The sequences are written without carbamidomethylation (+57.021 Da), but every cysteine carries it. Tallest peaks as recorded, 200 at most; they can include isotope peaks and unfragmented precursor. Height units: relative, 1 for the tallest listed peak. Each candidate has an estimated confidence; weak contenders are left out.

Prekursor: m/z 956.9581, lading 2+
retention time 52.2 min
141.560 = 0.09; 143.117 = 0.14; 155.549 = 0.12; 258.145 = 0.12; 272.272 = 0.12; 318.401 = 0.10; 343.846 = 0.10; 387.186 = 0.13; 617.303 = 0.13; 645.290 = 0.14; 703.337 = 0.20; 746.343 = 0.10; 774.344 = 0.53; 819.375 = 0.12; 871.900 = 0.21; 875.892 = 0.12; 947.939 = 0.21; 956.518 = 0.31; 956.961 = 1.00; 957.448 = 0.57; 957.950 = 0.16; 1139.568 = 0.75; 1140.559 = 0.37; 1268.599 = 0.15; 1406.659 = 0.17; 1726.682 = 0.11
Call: AVSYSHEPFTNFKEEK (0.90)
Formula: C87H125N21O28
Theoretical neutral mass: 1911.9003 Da
Precursor error: +0.7 ppm
Backbone bonds with an ion: 6 of 15
Source protein: 1-pyrroline-5-carboxylate dehydrogenase (rocA, A0ABM5LUC8)
Position in protein: 2-17
Organism: Bacillus atrophaeus
Peak labels:
- 1139.57: y(9)
- 1268.60: y(10)
- 703.34: y(11)(2+)
- 871.90: y(14)(2+)
- 258.15: b(3)
- 645.29: b(6)
- 774.34: b(7)
- 819.38: b(14)(2+)
- 387.19: y(3)-H2O
- 746.34: b(13)-NH3(2+)
- 143.12: a(2)
- 617.30: a(6)
- 947.94: prec-H2O(2+)

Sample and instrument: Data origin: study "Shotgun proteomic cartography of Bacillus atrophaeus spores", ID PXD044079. The biological material was derived from Bacillus atrophaeus ATCC 9372. Sample details: strain: ATCC 9372; material: spores; extract: SDS-PAGE single band, trypsin digest. The peptides result from digestion with trypsin. MS/MS acquired on Q Exactive HF.